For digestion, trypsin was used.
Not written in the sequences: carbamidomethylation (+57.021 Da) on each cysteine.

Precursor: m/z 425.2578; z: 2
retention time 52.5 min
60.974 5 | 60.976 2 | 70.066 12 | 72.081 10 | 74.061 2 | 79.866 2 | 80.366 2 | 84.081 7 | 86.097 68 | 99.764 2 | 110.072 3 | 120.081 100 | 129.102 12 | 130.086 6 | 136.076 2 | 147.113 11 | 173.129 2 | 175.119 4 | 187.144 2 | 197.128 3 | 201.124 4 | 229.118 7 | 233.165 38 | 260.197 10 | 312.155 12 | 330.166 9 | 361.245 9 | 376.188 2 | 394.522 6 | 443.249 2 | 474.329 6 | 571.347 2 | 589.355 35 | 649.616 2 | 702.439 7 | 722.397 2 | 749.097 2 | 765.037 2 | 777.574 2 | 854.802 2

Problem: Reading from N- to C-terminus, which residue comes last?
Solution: The residue is lysine (K).

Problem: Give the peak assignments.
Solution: 147.113 y1; 260.197 y2; 361.245 y3; 474.329 y4; 589.355 y5; 702.439 y6; 376.188 b3; 129.102 y1-H2O; 130.086 y1-NH3; 571.347 y5-H2O; 233.165 a2; 201.124 int(ID-CO); 229.118 int(ID); 312.155 int(DLT-H2O); 330.166 int(DLT); 443.249 int(IDLT); 74.061 immonium T; 84.081 immonium K-NH3; 86.097 immonium L/I; 120.081 immonium F

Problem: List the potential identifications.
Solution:
1) FIDLTLK (0.99)

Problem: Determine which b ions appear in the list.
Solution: b3.

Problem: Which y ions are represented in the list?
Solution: y1, y2, y3, y4, y5 and y6.